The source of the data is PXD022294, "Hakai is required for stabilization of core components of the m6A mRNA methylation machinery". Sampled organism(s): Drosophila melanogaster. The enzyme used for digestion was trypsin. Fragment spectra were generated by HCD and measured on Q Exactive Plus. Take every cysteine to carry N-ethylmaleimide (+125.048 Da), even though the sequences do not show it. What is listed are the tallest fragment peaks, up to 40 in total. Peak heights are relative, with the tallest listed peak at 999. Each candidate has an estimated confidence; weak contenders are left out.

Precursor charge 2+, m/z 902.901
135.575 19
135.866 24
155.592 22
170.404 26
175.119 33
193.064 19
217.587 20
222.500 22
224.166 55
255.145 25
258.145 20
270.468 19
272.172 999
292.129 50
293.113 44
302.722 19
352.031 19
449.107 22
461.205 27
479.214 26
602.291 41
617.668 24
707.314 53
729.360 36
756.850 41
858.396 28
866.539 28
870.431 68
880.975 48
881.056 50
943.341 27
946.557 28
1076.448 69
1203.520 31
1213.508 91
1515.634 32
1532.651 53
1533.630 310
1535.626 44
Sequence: YQ[+0.9840]VSIHETEDTNDPR [98%]
Calculated monoisotopic mass: 1803.7911 Da
Matched intensity: 72%
Bonds covered: 9 of 14
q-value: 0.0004
Order not shown by the fragments: Y1-Q2, T8-D10, T11-D13
Explained peaks:
m/z 175.119: y1
m/z 255.145: y2-NH3
m/z 272.172: y2
m/z 293.113: b2
m/z 461.205: b4-H2O
m/z 479.214: b4
m/z 602.291: y5
m/z 707.314: y12(2+)
m/z 729.360: b6
m/z 756.850: y13(2+)
m/z 858.396: b7
m/z 1076.448: y9
m/z 1203.520: b10
m/z 1213.508: y10
m/z 1515.634: b13-H2O
m/z 1533.630: b13